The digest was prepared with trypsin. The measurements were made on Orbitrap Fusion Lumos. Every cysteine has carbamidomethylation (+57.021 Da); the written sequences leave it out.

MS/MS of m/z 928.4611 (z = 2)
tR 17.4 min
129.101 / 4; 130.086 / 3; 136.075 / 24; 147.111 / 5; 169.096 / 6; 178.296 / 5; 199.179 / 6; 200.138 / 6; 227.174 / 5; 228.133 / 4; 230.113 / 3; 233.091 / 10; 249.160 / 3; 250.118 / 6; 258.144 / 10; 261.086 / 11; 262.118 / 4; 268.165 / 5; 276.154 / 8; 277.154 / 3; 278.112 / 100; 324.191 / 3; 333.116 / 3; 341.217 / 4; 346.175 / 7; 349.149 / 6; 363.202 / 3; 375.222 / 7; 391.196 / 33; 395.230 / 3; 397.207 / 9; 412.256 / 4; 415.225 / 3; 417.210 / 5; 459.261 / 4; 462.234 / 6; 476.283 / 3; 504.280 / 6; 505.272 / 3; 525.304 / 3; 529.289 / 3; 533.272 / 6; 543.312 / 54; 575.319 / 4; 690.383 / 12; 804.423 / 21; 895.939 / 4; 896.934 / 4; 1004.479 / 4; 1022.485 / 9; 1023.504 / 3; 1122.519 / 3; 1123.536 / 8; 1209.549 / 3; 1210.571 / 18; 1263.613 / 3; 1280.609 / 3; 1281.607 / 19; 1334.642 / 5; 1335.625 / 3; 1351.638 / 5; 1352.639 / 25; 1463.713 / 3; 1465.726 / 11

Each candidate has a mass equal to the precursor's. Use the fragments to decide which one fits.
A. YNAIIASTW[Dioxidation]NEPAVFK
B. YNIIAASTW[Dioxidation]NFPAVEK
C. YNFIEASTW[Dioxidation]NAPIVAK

Choice B, YNIIAASTW[Dioxidation]NFPAVEK. Counting the matched b and y ions gives 11 for A, 16 for B and 2 for C.

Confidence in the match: 0.90
Peaks accounted for:
y1: 147.111
y2: 276.154
y3: 375.222
y5: 543.312
y6: 690.383
y7: 804.423
y8: 1022.485
y9: 1123.536
y10: 1210.571
y11: 1281.607
y12: 1352.639
y13: 1465.726
b2: 278.112
b3: 391.196
b4: 504.280
b5: 575.319
y1-H2O: 129.101
y1-NH3: 130.086
y2-H2O: 258.144
y5-H2O: 525.304
y8-H2O: 1004.479
y12-H2O: 1334.642
y12-NH3: 1335.625
b2-NH3: 261.086
a2: 250.118
a3: 363.202
a4: 476.283
internal PA: 169.096
internal II-CO: 199.179
internal NI-CO: 200.138
internal II: 227.174
internal NI: 228.133
internal AAS: 230.113
internal NF: 262.118
internal PAV: 268.165
internal W[Dioxidation]N: 333.116
internal NII: 341.217
internal PAVE: 397.207
internal NIIA: 412.256
Y immonium: 136.075